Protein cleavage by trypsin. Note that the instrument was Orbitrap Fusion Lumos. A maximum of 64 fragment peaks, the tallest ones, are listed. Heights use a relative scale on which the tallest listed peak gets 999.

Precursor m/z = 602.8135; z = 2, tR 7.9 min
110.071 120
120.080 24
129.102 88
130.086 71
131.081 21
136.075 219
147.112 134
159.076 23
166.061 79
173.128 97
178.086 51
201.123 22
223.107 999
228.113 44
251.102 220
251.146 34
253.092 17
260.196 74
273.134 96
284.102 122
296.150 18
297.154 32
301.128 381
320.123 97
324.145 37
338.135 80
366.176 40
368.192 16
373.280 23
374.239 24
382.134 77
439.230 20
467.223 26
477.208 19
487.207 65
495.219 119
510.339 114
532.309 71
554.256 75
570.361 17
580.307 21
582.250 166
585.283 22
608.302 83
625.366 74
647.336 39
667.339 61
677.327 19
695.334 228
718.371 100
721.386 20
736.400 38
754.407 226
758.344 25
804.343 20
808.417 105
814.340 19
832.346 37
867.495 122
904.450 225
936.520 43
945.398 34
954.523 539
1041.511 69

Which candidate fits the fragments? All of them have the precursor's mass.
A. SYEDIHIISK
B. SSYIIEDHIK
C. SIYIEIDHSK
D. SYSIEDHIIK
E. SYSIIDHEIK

Choice D (SYSIEDHIIK).

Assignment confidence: 0.99
Fragment ions: y1 (147.112), y2 (260.196), y3 (373.280), y4 (510.339), y5 (625.366), y6 (754.407), y7 (867.495), y8 (954.523), b2 (251.102), b3 (338.135), b7 (832.346), y1-H2O (129.102), y1-NH3 (130.086), y6-H2O (736.400), y8-H2O (936.520), b3-H2O (320.123), b7-H2O (814.340), a2 (223.107), int. SI-CO (173.128), int. SI (201.123), int. DH (253.092), int. DHI (366.176), int. EDH (382.134), int. IEDH (495.219), H immonium (110.071), Y immonium (136.075)